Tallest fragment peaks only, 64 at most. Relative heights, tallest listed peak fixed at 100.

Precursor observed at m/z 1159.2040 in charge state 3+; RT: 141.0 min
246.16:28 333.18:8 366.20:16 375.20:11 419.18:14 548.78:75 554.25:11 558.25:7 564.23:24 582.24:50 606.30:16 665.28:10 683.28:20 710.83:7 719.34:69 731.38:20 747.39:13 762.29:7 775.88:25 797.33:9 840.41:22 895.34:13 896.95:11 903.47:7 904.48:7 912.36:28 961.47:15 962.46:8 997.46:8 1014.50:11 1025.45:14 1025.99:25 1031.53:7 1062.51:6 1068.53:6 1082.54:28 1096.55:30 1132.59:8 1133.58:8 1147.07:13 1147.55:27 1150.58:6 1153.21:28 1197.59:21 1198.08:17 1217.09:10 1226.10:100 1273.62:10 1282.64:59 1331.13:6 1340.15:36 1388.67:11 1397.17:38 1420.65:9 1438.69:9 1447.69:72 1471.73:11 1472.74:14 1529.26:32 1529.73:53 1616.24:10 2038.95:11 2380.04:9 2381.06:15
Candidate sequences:
1. C(pyrocam)FKYTNDLGTEIEEIEIPEDHLDRAEEAR, 0.70
2. anything else, 0.30
Measured neutral mass: 3474.590 Da
What each peak is:
246.16 28 y2
333.18 8 unassigned
366.20 16 y6(2+)
375.20 11 y3
419.18 14 b3
548.78 75 y9(2+)
554.25 11 a4
558.25 7 y5-NH3
564.23 24 b4-H2O
582.24 50 b4
606.30 16 y10(2+)
665.28 10 b5-H2O
683.28 20 b5
710.83 7 y12-NH3(2+)
719.34 69 y12(2+)
731.38 20 y6
747.39 13 unassigned
762.29 7 unassigned
775.88 25 y13(2+)
797.33 9 b6
840.41 22 y14(2+)
895.34 13 unassigned
896.95 11 y15(2+)
903.47 7 unassigned
904.48 7 unassigned
912.36 28 b7
961.47 15 y16(2+)
962.46 8 unassigned
997.46 8 unassigned
1014.50 11 unassigned
1025.45 14 b8
1025.99 25 y17(2+)
1031.53 7 unassigned
1062.51 6 y27(3+)
1068.53 6 unassigned
1082.54 28 y18(2+)
1096.55 30 y9
1132.59 8 unassigned
1133.58 8 unassigned
1147.07 13 y19(2+)
1147.55 27 unassigned
1150.58 6 unassigned
1153.21 28 parent-H2O(3+)
1197.59 21 y20(2+)
1198.08 17 unassigned
1217.09 10 y21-H2O(2+)
1226.10 100 y21(2+)
1273.62 10 y22-H2O(2+)
1282.64 59 y22(2+)
1331.13 6 y23-H2O(2+)
1340.15 36 y23(2+)
1388.67 11 unassigned
1397.17 38 y24(2+)
1420.65 9 y12-NH3
1438.69 9 y25-H2O(2+)
1447.69 72 y25(2+)
1471.73 11 unassigned
1472.74 14 unassigned
1529.26 32 unassigned
1529.73 53 unassigned
1616.24 10 unassigned
2038.95 11 b17
2380.04 9 unassigned
2381.06 15 unassigned

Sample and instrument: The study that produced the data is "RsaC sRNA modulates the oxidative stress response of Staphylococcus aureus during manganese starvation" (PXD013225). Derived from Staphylococcus aureus. Cytoplasmic protein extracts from cells grown 6 h, trypsin digestion, label-free spectral count nanoLC-MS/MS (TripleTOF 5600 or Q Exactive), in triplicate. Cleavage enzyme: trypsin.